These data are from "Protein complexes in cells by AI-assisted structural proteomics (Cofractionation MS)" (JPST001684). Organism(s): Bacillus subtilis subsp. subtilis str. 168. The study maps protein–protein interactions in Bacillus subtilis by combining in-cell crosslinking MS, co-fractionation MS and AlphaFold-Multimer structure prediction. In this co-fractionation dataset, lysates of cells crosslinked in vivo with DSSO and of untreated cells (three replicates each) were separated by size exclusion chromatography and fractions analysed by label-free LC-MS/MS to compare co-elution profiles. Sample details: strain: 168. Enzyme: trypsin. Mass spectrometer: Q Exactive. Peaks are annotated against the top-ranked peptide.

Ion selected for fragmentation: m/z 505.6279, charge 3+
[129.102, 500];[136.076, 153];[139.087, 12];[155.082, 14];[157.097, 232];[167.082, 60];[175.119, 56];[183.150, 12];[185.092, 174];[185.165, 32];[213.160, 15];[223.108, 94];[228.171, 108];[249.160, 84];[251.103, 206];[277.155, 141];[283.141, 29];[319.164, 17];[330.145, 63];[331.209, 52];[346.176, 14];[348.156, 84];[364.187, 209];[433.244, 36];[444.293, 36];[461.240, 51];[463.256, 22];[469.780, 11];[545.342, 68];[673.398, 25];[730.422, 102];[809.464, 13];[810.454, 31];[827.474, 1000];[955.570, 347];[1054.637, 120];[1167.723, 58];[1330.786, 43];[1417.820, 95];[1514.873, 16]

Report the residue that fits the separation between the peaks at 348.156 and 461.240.
Gap of 113.084 observed, consistent with residue mass 113.084 for leucine or isoleucine (L/I).

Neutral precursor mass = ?
1513.862 Da, calculated as (m/z − 1.00728) × 3.

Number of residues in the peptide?
Length: 14 residues.

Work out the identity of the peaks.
{"immonium Y": 136.076, "int PG": 155.082, "a2": 157.097, "b2-18": 167.082, "y1": 175.119, "b2": 185.092, "int LV-28": 185.165, "int LV": 213.160, "int SY-28": 223.108, "int VK": 228.171, "int YL-28": 249.160, "int SY": 251.103, "int YL": 277.155, "int PGQ": 283.141, "b3-18": 330.145, "y3": 331.209, "int SYL-18": 346.176, "b3": 348.156, "int SYL": 364.187, "a4": 433.244, "y4": 444.293, "b4": 461.240, "int SYLV": 463.256, "y9-17^2": 469.780, "y5": 545.342, "y6": 673.398, "y7": 730.422, "y8-18": 809.464, "y8-17": 810.454, "y8": 827.474, "y9": 955.570, "y10": 1054.637, "y11": 1167.723, "y12": 1330.786, "y13": 1417.820, "prec": 1514.873}

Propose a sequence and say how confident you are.
PSYLVKPGQTIGVR (prob. 0.99)

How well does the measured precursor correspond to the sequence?
Against the calculated m/z of 505.6278, the error is +0.1 ppm.